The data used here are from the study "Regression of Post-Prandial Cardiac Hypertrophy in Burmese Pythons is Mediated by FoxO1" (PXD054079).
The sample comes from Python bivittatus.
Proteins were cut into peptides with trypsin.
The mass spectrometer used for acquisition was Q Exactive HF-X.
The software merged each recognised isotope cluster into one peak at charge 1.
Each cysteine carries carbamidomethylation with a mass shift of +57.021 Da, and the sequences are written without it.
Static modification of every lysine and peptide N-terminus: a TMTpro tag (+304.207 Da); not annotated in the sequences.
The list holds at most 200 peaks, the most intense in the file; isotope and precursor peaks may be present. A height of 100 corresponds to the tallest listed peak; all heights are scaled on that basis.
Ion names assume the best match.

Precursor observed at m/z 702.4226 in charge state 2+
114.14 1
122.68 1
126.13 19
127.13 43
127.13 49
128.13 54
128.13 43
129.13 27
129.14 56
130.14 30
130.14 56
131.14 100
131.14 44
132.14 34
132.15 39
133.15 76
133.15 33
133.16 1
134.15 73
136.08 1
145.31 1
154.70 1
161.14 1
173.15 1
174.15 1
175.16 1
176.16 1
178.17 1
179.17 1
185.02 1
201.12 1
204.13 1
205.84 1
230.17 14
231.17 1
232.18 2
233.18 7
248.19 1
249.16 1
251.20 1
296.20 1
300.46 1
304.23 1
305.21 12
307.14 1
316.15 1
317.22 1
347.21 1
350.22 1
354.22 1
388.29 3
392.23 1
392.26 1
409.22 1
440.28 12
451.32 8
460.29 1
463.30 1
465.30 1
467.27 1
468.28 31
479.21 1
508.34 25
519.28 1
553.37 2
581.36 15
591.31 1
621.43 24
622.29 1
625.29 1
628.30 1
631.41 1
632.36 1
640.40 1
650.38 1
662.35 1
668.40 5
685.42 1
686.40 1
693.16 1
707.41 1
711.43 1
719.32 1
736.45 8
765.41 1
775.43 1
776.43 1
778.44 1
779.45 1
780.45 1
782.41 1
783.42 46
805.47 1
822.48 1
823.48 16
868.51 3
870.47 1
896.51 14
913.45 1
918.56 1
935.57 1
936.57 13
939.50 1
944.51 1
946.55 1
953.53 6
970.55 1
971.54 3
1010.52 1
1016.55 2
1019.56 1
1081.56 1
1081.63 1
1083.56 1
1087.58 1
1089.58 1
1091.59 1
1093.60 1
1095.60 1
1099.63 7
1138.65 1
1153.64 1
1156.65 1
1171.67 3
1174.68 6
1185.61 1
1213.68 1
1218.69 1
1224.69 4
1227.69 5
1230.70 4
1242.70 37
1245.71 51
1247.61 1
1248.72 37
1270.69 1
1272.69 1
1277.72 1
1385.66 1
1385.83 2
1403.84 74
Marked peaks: reporter ion = 126.13; reporter ion = 127.13; reporter ion = 127.13; reporter ion = 128.13; reporter ion = 128.13; reporter ion = 129.13; reporter ion = 129.14; reporter ion = 130.14; reporter ion = 130.14; reporter ion = 131.14; reporter ion = 131.14; reporter ion = 132.14; reporter ion = 132.15; reporter ion = 133.15; reporter ion = 133.15; reporter ion = 133.16; reporter ion = 134.15; immonium Y = 136.08; LS internal = 201.12; cleaved tag = 305.21; LSD internal = 316.15; a1 = 440.28; y1 = 451.32; b1 = 468.28; y2 = 508.34; a2 = 553.37; b2 = 581.36; y3 = 621.43; a3 = 640.40; b3-H2O = 650.38; b3 = 668.40; y4 = 736.45; b4-H2O = 765.41; b4 = 783.42; y5-H2O = 805.47; y5 = 823.48; a5 = 868.51; b5 = 896.51; y6-H2O = 918.56; y6 = 936.57; b6 = 953.53; precursor = 1403.84
ID: YLSDIGK [very strong, 99%]
Chemical formula: C52[13C]14H108N10[15N]4O18 | Mass error: -0.8 ppm | Matched intensity: 82% | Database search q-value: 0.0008 | From protein: Hemoglobin subunit alpha-A-like (LOC103065867, A0A9F2MWP2) | Neutral mass: 1402.831 Da | Order taken from the database: none